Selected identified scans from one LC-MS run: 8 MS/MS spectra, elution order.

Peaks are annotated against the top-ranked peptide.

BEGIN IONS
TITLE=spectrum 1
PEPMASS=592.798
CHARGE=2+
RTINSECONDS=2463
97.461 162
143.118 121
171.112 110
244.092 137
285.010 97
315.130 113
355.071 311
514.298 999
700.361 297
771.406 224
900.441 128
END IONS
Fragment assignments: 514.298 y4 | 700.361 y6 | 900.441 y8 | 171.112 b2 | 143.118 a2 | 244.092 internal-NE | 315.130 internal-ANE
Best hit: VANEAADPELR
Posterior probability: 0.99
Competing matches: -
PTMs: none
Order not fixed by the main ion series: V1-A2, E4-A5, A6-D7, P8-R11

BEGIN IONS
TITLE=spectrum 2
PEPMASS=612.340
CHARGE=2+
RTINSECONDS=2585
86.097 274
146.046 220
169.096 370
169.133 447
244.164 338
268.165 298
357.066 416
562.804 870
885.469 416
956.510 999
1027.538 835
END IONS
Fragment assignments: 244.164 y2 | 885.469 y9 | 956.510 y10 | 1027.538 y11 | 562.804 y12^2+ | 268.165 b3 | 169.133 a2 | 169.096 internal-PA | 86.097 Imm-L/I
Best hit: VPAAGSAANIQPK
Posterior probability: 0.90
Competing matches: -
PTMs: none
Order not fixed by the main ion series: G5-Q11, P12-K13

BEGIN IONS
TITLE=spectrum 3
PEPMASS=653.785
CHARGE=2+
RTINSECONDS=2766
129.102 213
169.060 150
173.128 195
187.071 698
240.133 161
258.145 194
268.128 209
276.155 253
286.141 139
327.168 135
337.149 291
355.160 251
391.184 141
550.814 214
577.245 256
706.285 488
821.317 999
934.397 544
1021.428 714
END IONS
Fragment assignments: 276.155 y2 | 391.184 y3 | 577.245 y5 | 706.285 y6 | 821.317 y7 | 934.397 y8 | 1021.428 y9 | 187.071 b2 | 286.141 b3 | 129.102 y1-H2O | 169.060 b2-H2O | 268.128 b3-H2O | 355.160 b4-H2O | 258.145 a3
Best hit: EGVSLDEGEDEK
Posterior probability: 0.99
Competing matches: -
PTMs: none
Order not fixed by the main ion series: E1-G2, G8-E9, E11-K12

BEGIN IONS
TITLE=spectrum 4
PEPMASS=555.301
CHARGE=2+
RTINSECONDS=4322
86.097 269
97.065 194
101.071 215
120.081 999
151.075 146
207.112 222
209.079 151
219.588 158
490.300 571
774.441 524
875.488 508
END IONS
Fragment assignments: 490.300 y4 | 774.441 y7 | 875.488 y8 | 207.112 a2 | 86.097 Imm-L/I | 120.081 Imm-F
Best hit: FSTGNITTLR
Posterior probability: 0.90
Competing matches: -
PTMs: none
Order not fixed by the main ion series: F1-S2, G4-I6, T7-R10

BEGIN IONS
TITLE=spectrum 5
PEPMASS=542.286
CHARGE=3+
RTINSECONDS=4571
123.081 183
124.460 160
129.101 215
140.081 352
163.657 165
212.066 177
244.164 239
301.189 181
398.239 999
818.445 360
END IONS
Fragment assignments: 244.164 y2 | 301.189 y3 | 398.239 y4 | 818.445 y8 | 129.101 y1-H2O | 212.066 b2-NH3
Best hit: NNSLQHLTGYVPGPK
Posterior probability: 0.90
Competing matches: -
PTMs: none
Order not fixed by the main ion series: N1-L7, T8-V11, P14-K15

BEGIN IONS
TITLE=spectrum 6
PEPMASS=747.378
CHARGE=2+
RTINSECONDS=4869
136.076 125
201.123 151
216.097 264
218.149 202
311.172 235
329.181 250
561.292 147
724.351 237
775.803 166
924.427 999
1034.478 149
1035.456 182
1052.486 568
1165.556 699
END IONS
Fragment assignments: 218.149 y2 | 561.292 y5 | 724.351 y6 | 924.427 y8 | 1052.486 y9 | 201.123 b2 | 329.181 b3 | 1034.478 y9-H2O | 1035.456 y9-NH3 | 311.172 b3-H2O | 216.097 internal-SQ | 136.076 Imm-Y
Best hit: ISQLQAEYDEVAK
Posterior probability: 0.99
Competing matches: -
PTMs: none
Order not fixed by the main ion series: I1-S2, A6-E7, D9-V11, A12-K13

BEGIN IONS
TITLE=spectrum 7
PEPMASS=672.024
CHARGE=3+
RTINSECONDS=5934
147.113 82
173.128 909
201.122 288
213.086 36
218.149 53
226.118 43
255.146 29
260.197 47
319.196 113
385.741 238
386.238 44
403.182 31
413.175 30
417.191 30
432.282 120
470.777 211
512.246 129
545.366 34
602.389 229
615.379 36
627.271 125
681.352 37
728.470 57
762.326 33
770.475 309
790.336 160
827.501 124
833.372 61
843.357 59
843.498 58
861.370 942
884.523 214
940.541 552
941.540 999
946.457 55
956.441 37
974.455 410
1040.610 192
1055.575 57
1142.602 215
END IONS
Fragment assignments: 147.113 y1 | 218.149 y2 | 319.196 y3 | 432.282 y4 | 545.366 y5 | 602.389 y6 | 770.475 y8 | 385.741 y8^2+ | 827.501 y9 | 884.523 y10 | 941.540 y11 | 1040.610 y12 | 413.175 b4 | 512.246 b5 | 627.271 b6 | 790.336 b7 | 861.370 b8 | 974.455 b9 | 201.122 y2-NH3 | 843.357 b8-H2O | 956.441 b9-H2O | 833.372 a8 | 946.457 a9 | 226.118 internal-GPA
Best hit: STSHVDYAIVGGGPAGLLTAK
Posterior probability: 0.99
Competing matches: -
PTMs: none
Order not fixed by the main ion series: S1-H4, P14-A15

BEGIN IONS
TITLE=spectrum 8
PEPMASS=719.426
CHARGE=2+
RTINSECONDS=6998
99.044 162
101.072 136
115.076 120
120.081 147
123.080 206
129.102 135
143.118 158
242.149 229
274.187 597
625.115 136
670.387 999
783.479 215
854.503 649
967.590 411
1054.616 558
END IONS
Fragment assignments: 274.187 y2 | 670.387 y6 | 783.479 y7 | 854.503 y8 | 967.590 y9 | 1054.616 y10 | 242.149 internal-LQ | 101.072 Imm-Q
Best hit: AALQSLALPALDVR
Posterior probability: 0.90
Competing matches: -
PTMs: none
Order not fixed by the main ion series: A1-Q4, P9-D12, V13-R14

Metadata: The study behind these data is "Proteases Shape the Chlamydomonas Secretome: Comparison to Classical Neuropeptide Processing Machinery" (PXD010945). Biological source: Chlamydomonas reinhardtii. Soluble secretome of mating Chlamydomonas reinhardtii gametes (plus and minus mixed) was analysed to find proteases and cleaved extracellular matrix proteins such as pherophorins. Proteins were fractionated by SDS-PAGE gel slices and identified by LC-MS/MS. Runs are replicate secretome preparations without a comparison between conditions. Soluble mating secretome separated by SDS-PAGE, gel slices in-gel digested with trypsin; nanoUPLC C18 reversed-phase, 3-35% acetonitrile gradient, Orbitrap Fusion DDA; Mascot search. Sample details: material: soluble secretome of mating gametes; extract: SDS-PAGE gel slice, tryptic digest. Enzymatic digestion was performed using trypsin. Analysis was carried out on Orbitrap Fusion.